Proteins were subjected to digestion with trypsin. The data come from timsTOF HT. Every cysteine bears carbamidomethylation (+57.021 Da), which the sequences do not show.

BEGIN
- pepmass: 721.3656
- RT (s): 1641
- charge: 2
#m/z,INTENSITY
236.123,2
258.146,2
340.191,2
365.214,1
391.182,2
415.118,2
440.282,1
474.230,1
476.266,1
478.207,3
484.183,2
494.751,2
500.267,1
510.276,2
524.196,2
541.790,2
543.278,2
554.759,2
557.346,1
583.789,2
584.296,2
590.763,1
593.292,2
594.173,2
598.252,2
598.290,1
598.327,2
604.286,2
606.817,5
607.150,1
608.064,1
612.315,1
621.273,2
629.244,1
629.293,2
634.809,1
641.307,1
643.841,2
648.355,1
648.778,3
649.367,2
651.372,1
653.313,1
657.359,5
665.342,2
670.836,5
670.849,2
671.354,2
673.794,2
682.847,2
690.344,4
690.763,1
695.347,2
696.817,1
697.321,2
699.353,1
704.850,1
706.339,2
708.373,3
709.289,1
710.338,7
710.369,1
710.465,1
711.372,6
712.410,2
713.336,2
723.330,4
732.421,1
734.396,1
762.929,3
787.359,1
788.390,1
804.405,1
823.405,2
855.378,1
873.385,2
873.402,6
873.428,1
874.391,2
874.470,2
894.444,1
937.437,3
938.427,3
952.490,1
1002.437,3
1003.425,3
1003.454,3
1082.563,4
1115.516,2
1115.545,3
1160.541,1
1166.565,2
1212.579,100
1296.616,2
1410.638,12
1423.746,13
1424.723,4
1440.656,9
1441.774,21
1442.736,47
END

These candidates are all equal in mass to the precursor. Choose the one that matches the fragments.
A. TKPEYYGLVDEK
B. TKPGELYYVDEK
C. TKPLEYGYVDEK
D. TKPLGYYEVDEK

Candidate C, TKPLEYGYVDEK. How many b and y ions does each candidate match? 8 for A, 8 for B, 12 for C and 9 for D.

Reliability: confident
Fragment ions: 258.146: y2-H2O | 391.182: y3 | 440.282: b4 | 583.789: b10++ | 584.296: b10++ isotope | 598.290: y10-NH3++ | 653.313: y5 | 670.836: y11++ | 710.338: y6 | 723.330: int(PLEYGY) | 855.378: y7-H2O | 873.402: y7 | 952.490: b8 | 1002.437: y8 | 1115.516: y9 | 1166.565: b10 | 1212.579: y10